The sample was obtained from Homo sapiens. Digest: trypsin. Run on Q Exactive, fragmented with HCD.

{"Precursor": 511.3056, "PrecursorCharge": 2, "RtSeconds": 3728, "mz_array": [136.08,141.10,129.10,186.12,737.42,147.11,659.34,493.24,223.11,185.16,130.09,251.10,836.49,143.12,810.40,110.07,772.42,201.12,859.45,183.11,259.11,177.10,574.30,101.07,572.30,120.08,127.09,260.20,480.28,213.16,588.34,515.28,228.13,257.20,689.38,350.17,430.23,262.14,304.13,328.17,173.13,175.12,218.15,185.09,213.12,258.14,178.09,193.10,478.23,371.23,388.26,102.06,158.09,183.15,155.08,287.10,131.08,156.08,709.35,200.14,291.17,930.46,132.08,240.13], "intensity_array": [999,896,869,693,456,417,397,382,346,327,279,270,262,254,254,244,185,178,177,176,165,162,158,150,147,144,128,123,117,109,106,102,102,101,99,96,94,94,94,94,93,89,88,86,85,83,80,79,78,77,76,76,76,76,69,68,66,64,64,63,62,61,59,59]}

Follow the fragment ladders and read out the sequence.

The precursor sits at m/z 511.3056 with charge 2+, so the neutral mass is 1020.597 Da.

y series, C-terminal residue first, counted from water plus a proton (19.018):
y1 147.11: +128.09 = K
y2 260.20: +113.09 = L/I
y3 388.26: +128.06 = Q
y? 737.42: +349.16 = a gap that could be W + Y
y? 836.49: +99.07 = V
The gap from the last y ion to the whole peptide (MH+) is 185.11, which corresponds to K with the terminal +57.02

These singly charged ions give only part of the sequence: (cam)-KV<gap 349.16>QLK. Each L may be isoleucine.

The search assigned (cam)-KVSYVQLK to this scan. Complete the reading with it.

- SYV: calculated 349.164, observed 349.16
Whole peptide: calculated 1020.597 Da, measured 1020.597.

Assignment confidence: 0.85
Ions assigned: 101.07 Imm-Q, 129.10 y1-H2O, 130.09 y1-NH3, 136.08 Imm-Y, 147.11 y1, 186.12 b1, 257.20 a2, 260.20 y2, 350.17 internal-VSY, 371.23 y3-NH3, 388.26 y3, 737.42 y6, 836.49 y7